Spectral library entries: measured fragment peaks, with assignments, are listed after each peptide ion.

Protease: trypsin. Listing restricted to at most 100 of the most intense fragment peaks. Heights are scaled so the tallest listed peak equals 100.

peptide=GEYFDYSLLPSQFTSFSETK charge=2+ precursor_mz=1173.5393
120.081 5 immonium F
136.076 19 immonium Y
138.054 3
145.049 1
147.112 2 y1
159.089 7
163.060 2
171.109 2
175.118 3
187.070 2 b2
201.123 2 int. SL
204.087 3
242.150 3
248.161 3 y2
251.102 1 int. YS
258.121 2
263.102 2 int. FD
279.129 1
283.144 3
305.113 2
311.149 2
313.162 4
346.178 3
350.131 9 b3
369.176 2
426.166 11 int. YFD
458.252 27
464.229 5 y4
499.242 2
515.211 4
532.239 3
543.254 2
561.261 3
594.211 3 b5-18
603.307 2
611.286 6
626.277 1
630.284 3
648.290 2
662.285 3
665.298 2
674.327 2
680.295 4
698.338 9 y6
716.312 2
725.316 2
750.379 3
757.297 2 b6-18
760.372 2
771.377 22
775.291 3 b6
777.340 5
781.367 1 y7-18
789.347 1
799.385 8 y7
812.356 2
842.412 12
869.389 2
907.428 2
912.394 2
925.435 2 y16(2+)
929.406 2
946.450 7 y8
957.406 4 b8-18
970.473 6
975.410 4 b8
993.429 2
1011.443 3
1055.529 2
1070.488 3 b9-18
1074.516 4 y9
1080.503 2 y18(2+)
1088.489 2 b9
1098.531 7
1112.486 2
1161.547 5 y10
1169.571 11
1240.584 10 y11-18
1258.595 100 y11
1332.635 11
1353.657 3 y12-18
1371.678 24 y12
1460.698 7
1484.760 7 y13
1571.796 9 y14
1646.785 4
1734.865 2 y15
1847.864 4
Confidence: 99%

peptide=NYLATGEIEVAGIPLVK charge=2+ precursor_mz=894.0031
110.071 4
120.081 13
129.100 14
130.064 7
136.075 18 immonium Y
143.118 3
147.098 12
159.087 7
169.112 2
183.110 10
185.139 4
187.094 3
197.129 2
211.143 11 int. IP
215.125 5
218.114 3
226.118 7
233.106 6
243.133 5 int. EI
246.181 12 y2
250.119 57 a2
261.115 4
278.114 51 b2
286.144 6
288.118 3 int. TGE
291.114 3
300.156 5 int. GEI
310.212 9 int. PLV
325.188 3
343.161 7
348.176 2
359.218 4
363.203 2 a3
373.185 9 b3-18
391.198 55 b3
411.228 3
413.238 4 int. IEVA
445.212 4 b4-17
456.318 100 y4
462.235 8 b4
470.259 5
472.236 4
494.279 4
518.264 3
530.247 4
563.281 4 b5
569.374 7
586.292 7
593.343 4
626.424 18 y6
629.305 3
642.351 6
656.323 6
673.346 4
682.347 4
697.457 21 y7
700.354 8
703.330 6
709.355 8
713.312 14
719.342 13
729.334 5
731.326 20
737.349 20
741.302 10
747.341 10
749.340 8 b7
755.359 13
759.321 20
765.350 18
769.425 4
773.378 4
777.333 14
783.355 27
787.315 15
793.342 8
796.534 15 y8
801.372 9
805.326 36
811.351 17
829.366 13
870.455 5
875.419 5
918.532 11
925.574 24 y9
932.485 4
941.502 10
1038.657 19 y10
1084.612 15
1086.622 44
1167.697 7 y11
1200.687 8
1224.719 29 y12
1325.769 32 y13
1396.801 28 y14
1509.889 6 y15
Confidence: 99%